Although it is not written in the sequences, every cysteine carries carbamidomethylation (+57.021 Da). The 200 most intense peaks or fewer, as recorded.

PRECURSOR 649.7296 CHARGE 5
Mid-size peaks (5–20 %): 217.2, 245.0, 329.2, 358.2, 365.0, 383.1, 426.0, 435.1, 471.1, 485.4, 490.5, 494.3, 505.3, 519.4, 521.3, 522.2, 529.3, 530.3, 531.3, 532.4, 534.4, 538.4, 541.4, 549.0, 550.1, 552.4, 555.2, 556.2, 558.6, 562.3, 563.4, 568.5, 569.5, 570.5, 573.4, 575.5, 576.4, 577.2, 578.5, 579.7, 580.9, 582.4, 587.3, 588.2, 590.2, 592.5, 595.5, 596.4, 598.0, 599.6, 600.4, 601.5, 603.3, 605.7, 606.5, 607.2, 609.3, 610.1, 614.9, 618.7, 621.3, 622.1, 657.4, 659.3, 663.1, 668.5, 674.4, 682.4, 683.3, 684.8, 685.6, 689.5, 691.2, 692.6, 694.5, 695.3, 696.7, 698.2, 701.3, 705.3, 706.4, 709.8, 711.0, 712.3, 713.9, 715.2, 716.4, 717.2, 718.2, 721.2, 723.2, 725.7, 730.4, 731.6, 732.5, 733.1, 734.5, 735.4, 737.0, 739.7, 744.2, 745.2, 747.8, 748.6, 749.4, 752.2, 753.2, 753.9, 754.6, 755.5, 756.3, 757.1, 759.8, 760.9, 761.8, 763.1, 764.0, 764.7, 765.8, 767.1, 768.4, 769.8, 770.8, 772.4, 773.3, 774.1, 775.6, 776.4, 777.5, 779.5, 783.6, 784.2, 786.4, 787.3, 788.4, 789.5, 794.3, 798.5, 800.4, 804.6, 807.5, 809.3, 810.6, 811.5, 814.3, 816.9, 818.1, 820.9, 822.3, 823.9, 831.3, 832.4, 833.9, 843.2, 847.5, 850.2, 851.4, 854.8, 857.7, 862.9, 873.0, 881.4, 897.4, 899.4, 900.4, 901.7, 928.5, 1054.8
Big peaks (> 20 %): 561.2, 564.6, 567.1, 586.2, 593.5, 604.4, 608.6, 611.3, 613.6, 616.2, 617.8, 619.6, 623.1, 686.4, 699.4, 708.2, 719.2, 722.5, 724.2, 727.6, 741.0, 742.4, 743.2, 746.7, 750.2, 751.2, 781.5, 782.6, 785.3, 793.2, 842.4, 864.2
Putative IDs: {"DEINKRTNAENEFVTIKKDVDGAYM[Oxidation]TKV": "99%"}
Modifications: oxidation on M25 | Formula: C139H226N38O49S | Theoretical neutral mass: 3243.6082 Da | Error: +1.1 ppm | Intensity explained: 12% | Backbone bonds with an ion: 8 of 27 | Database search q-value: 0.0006 | Protein's organism: Homo sapiens
Interpreted peaks:
mz,ion
494.3,y4
657.4,y5
785.3,y7
793.2,y14++
611.3,y16+++
245.0,b2
358.2,b3
708.2,b12++
781.5,b13++
217.2,a2
786.4,y7 isotope

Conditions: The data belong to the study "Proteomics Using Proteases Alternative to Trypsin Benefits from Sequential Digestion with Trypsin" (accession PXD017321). Sample organism: Schizosaccharomyces pombe OY26. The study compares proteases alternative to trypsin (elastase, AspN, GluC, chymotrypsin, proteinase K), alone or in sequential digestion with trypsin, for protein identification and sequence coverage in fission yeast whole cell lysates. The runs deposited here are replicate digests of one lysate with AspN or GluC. Experimental condition: strain: oy26; material: whole cell lysate; extract: in-gel digest with AspN. Protease: Asp-N. Instrument = LTQ Orbitrap Elite; fragmentation = CID. The fragment scans are low resolution (about ±0.5 m/z).